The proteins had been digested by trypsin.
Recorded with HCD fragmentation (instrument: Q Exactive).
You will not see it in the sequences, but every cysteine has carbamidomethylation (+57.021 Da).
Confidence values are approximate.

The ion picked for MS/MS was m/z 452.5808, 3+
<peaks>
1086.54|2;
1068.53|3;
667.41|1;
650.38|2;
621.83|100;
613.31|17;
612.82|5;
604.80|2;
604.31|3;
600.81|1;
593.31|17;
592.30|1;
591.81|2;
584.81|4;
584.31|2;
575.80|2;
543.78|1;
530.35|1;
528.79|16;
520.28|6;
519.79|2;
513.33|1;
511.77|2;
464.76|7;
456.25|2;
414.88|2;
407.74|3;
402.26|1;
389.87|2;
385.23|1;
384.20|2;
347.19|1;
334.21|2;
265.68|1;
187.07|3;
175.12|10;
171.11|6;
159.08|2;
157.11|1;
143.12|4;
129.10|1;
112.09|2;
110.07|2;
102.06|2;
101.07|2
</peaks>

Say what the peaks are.
101.07  Imm-Q
102.06  Imm-E
110.07  Imm-H
112.09  Imm-R-NH3
143.12  a2
157.11  y1-H2O
159.08  internal-GE-CO
171.11  b2
175.12  y1
187.07  internal-GE
265.68  y4++
334.21  y5++
385.23  y3-NH3
402.26  y3
407.74  y6++
414.88  y10+++
456.25  y7-NH3++
464.76  y7++
513.33  y4-NH3
520.28  y8-NH3++
528.79  y8++
530.35  y4
584.31  y9-H2O++
584.81  y9-NH3++
593.31  y9++
612.82  y10-H2O++
613.31  y10-NH3++
621.83  y10++
650.38  y5-NH3
667.41  y5

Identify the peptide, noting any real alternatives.
LGEQNFHKARR, 0.99